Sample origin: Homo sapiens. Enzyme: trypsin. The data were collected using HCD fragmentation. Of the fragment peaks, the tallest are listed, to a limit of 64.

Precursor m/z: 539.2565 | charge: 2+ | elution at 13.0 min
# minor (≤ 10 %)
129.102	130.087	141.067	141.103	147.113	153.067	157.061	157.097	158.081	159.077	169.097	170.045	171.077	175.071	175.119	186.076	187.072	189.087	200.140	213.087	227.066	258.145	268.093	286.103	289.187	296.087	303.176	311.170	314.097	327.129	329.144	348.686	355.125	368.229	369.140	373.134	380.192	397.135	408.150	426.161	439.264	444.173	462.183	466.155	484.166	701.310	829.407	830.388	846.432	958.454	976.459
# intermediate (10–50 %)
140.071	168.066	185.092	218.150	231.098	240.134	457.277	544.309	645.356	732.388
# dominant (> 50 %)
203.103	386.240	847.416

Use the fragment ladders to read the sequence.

Given a precursor m/z of 539.2565 and a charge of 2+, the neutral mass equals 1076.498 Da.

Series: y; read from: C-terminus; start: water plus a proton (19.018):
y1 147.113: +128.095 = K
y2 218.150: +71.037 = A
y3 289.187: +71.037 = A
y4 386.240: +97.053 = P
y5 457.277: +71.037 = A
y6 544.309: +87.032 = S
y7 645.356: +101.047 = T
y8 732.388: +87.032 = S
y9 847.416: +115.028 = a gap consistent with D
y10 976.459: +129.043 = E
Remaining mass between the last y ion and MH+: 101.05 = T

Sequence with mass gaps: TE(115.028 Da)STSAPAAK.

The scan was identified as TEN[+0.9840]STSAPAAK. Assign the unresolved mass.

115.028 Da is N[+0.9840], whose residues add up to 115.027.
Total: 1076.499 Da calculated, 1076.498 Da from the precursor.

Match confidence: almost certain
Ion assignments:
y1-H2O 129.102
y1-NH3 130.087
internal SA-H2O 141.067
internal AP-CO 141.103
y1 147.113
internal SA 159.077
internal AP 169.097
internal ST-H2O 171.077
internal ST 189.087
y2-H2O 200.140
a2 203.103
b2-H2O 213.087
y2 218.150
b2 231.098
internal APA 240.134
y3 289.187
internal APAA 311.170
y4-H2O 368.229
y4 386.240
y5 457.277
y6 544.309
y7 645.356
y8 732.388
y9-H2O 829.407
y9-NH3 830.388
y9 847.416
y10-H2O 958.454
y10 976.459